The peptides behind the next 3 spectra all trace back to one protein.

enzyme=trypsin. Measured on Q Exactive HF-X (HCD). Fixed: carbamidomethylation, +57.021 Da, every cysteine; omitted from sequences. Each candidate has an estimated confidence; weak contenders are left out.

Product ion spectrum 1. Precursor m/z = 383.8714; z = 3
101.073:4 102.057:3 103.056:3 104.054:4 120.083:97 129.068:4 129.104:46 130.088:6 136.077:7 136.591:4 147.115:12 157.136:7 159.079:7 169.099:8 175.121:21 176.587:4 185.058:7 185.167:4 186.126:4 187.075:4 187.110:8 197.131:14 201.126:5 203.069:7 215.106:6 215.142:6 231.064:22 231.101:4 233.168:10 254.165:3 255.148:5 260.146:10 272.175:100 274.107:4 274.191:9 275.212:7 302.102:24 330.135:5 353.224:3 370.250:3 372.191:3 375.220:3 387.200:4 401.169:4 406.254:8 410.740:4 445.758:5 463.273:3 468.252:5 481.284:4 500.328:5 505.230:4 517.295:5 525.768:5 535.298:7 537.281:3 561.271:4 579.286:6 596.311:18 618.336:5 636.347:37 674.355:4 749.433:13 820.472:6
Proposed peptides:
- VDDAITEMKK	99%
Marked peaks:
- 129.104: y1-H2O
- 636.347: y5
- 302.102: internal DDA
- 749.433: y6
- 147.115: y1
- 406.254: y3
- 187.110: a2
- 275.212: y2
- 535.298: y4
- 820.472: y7
- 130.088: y1-NH3
- 215.106: b2
- 468.252: y8^2
- 525.768: y9^2
- 618.336: y5-H2O
- 330.135: b3
- 410.740: y7^2
- 104.054: imm. M
- 401.169: b4
- 102.057: imm. E
- 375.220: y6^2

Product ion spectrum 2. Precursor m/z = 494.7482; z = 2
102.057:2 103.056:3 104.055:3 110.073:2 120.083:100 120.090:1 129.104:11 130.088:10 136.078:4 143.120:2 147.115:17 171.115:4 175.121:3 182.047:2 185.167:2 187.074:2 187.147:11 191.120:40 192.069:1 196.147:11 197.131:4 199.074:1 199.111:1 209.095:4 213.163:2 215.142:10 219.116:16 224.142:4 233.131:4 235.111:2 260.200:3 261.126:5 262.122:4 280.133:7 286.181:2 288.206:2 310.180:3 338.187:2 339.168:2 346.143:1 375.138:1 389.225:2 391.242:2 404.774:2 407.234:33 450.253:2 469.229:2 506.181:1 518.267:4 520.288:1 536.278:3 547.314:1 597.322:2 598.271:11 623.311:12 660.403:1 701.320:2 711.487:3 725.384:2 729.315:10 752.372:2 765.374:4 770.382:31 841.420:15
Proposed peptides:
- FAFSEPYK	99%
Marked peaks:
- 120.083: imm. F
- 191.120: a2
- 407.234: y3
- 770.382: y6
- 147.115: y1
- 219.116: b2
- 841.420: y7
- 623.311: y5
- 129.104: y1-H2O
- 130.088: y1-NH3
- 261.126: internal PY
- 518.267: y4-H2O
- 136.078: imm. Y
- 233.131: internal PY-CO
- 310.180: y2
- 536.278: y4
- 338.187: a3
- 389.225: y3-H2O
- 102.057: imm. E
- 235.111: internal FS
- 752.372: y6-H2O

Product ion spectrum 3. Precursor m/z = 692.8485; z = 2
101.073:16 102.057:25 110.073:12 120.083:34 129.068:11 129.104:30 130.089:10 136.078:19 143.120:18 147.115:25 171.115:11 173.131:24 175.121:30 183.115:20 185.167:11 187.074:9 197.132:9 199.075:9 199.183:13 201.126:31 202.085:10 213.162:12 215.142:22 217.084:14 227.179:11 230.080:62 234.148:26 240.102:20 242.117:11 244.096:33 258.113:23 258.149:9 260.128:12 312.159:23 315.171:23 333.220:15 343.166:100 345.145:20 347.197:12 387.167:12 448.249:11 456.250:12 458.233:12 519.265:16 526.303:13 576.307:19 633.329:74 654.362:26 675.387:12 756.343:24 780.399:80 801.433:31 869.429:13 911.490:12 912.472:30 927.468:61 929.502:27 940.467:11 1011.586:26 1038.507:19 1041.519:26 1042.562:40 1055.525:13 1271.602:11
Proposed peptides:
- LSEQFFGGADVSK	99%
Marked peaks:
- 780.399: y8
- 633.329: y7
- 927.468: y9
- 120.083: imm. F
- 244.096: internal GAD
- 201.126: b2
- 129.104: y1-H2O
- 234.148: y2
- 147.115: y1
- 102.057: imm. E
- 173.131: a2
- 312.159: b3-H2O
- 345.145: internal SEQ
- 183.115: b2-H2O
- 576.307: y6
- 1038.507: y10-NH3
- 519.265: y10-H2O^2
- 101.073: imm. Q
- 333.220: y3
- 1055.525: y10
- 458.233: b4
- 448.249: y4
- 1271.602: y12
- 130.089: y1-NH3
Probably co-isolated: NDLIQFGAHLEK (2+, m/z 692.88): b2 230.080, b3 343.166, b4 456.250, y4 526.303, y6 654.362, y7 801.433, y8 929.502

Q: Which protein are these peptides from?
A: Transporter substrate-binding domain-containing protein (RAK27_02715, A0AAW9K2A5, Carnobacterium maltaromaticum).

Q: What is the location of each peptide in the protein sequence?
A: FAFSEPYK (126-133), VDDAITEMKK (249-258), LSEQFFGGADVSK (265-277).

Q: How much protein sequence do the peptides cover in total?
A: 31 out of 290 residues (11%).